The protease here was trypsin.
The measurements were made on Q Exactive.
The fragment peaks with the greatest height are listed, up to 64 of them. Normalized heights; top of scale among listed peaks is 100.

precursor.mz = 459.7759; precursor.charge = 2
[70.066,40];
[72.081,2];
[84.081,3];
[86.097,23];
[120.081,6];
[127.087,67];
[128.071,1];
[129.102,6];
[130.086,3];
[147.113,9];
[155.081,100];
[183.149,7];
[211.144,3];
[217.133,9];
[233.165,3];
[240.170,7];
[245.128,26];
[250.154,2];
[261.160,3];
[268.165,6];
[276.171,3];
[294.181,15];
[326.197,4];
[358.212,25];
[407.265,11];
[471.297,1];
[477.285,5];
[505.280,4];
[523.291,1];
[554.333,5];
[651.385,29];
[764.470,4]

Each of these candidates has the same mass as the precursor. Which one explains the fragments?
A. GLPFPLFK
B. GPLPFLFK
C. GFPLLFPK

Option B, GPLPFLFK.

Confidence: secure
Fragment assignments: 70.07: imm P, 84.08: imm K-NH3, 86.10: imm L/I, 120.08: imm F, 127.09: a2, 129.10: y1-H2O, 130.09: y1-NH3, 147.11: y1, 155.08: b2, 183.15: int PL-CO, 211.14: int PL, 217.13: int PF-CO, 233.17: int FL-CO, 240.17: a3, 245.13: int PF, 250.15: b3-H2O, 261.16: int FL, 268.17: b3, 276.17: y2-H2O, 294.18: y2, 326.20: y5^2, 358.21: int LPF, 407.27: y3, 471.30: int LPFL, 505.28: int PFLF, 554.33: y4, 651.39: y5, 764.47: y6